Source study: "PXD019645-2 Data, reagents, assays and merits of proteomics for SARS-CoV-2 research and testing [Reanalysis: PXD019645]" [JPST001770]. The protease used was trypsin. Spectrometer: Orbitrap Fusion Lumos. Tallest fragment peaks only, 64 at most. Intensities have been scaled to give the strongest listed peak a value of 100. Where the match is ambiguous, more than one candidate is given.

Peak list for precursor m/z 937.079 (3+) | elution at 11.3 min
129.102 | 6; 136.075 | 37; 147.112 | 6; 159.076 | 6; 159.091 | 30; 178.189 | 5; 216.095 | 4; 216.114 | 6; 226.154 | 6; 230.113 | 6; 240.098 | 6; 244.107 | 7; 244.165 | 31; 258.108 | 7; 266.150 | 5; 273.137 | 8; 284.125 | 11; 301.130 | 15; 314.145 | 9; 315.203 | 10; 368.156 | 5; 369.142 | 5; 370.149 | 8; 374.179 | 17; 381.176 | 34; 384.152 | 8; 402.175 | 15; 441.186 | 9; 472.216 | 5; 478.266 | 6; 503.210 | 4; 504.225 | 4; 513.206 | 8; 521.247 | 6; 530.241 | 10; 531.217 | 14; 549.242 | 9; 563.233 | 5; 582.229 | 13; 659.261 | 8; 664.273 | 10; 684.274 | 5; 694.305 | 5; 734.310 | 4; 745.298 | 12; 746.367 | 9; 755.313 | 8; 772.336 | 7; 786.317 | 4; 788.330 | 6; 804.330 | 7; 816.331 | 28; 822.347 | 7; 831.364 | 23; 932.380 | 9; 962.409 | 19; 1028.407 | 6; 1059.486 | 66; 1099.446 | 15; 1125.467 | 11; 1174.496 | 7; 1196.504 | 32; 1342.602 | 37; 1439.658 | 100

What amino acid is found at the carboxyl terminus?
Lysine, K.

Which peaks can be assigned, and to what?
147.112 = y1, 244.165 = y2, 315.203 = y3, 478.266 = y4, 746.367 = y6, 1059.486 = y9, 530.241 = y9++, 1342.602 = y12, 1439.658 = y13, 159.076 = b2, 216.095 = b3, 402.175 = b4, 549.242 = b5, 664.273 = b6, 822.347 = b8, 129.102 = y1-H2O, 226.154 = y2-H2O, 521.247 = y9-H2O++, 804.330 = b8-H2O, 932.380 = b9-H2O, 374.179 = a4, 216.114 = GW-CO internal, 230.113 = TQ internal, 240.098 = QE-H2O internal, 244.107 = GW internal, 258.108 = QE internal, 266.150 = PPA internal, 284.125 = PAD internal, 301.130 = GGW internal, 381.176 = PPAD internal, 582.229 = PSEHM internal, 745.298 = PSEHMY internal, 136.075 = imm. Y, 159.091 = imm. W

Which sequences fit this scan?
{"TGGWFDGTQQEYPPADPSEHMYAPK": "very high, 99%"}

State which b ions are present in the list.
b2, b3, b4, b5, b6 and b8.

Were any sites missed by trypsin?
Missed cleavages: none.

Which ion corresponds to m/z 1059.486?
What appears at m/z 1059.486 is y9, namely the last 9 residues (PSEHMYAPK), charge 1+.

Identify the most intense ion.
At m/z 1439.658 the ion is y13, which denotes the last 13 residues (PPADPSEHMYAPK), charge 1+.